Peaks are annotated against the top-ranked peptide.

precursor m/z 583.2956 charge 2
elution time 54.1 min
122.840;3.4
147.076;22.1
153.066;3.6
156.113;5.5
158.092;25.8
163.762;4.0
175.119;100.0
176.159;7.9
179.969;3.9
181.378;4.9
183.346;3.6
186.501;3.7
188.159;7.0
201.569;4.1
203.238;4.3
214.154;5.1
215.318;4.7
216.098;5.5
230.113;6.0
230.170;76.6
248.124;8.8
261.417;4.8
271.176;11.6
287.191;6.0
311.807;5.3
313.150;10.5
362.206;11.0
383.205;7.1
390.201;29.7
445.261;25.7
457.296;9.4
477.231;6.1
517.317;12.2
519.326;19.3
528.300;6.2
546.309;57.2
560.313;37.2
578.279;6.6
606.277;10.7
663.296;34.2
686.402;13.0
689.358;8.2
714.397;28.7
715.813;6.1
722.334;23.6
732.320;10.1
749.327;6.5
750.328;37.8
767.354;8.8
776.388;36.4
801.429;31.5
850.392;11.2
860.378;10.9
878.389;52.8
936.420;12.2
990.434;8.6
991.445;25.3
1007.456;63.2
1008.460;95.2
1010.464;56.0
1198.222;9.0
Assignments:
175.119  y1
560.313  y5
689.358  y6
776.388  y7
390.201  b1
477.231  b2
606.277  b3
663.296  b4
750.328  b5
878.389  b6
158.092  y1-17
271.176  y2-17
732.320  b5-18
860.378  b6-18
362.206  a1
578.279  a3
722.334  a5
850.392  a6
230.170  whole tag
Peptide call: [TMT6plex]-C[Carbamidomethyl]SEGSQLR
Match confidence: confident, 99%
Modifications: a TMT 6/10/11-plex tag on the N-terminus and carbamidomethylation on C1; Elemental formula: C43[13C]4H81N14[15N]O17S; Calculated mass: 1164.5760 Da; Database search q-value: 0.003; Protein: Properdin (CFP, P27918); Taxon: Homo sapiens; Neutral mass: 1164.577 Da; Peptide ends: one end was not made by the enzyme

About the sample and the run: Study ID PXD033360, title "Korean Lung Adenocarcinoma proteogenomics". The sample analysed here came from Homo sapiens. Conditions of this sample: material: lung tissue; clinical group: never-smoker lung adenocarcinoma without EGFR or ALK alteration; extract: tryptic peptides, high-pH reversed-phase fraction, global proteome; fraction: 12. Cleaved with trypsin. Setup: Q Exactive, HCD.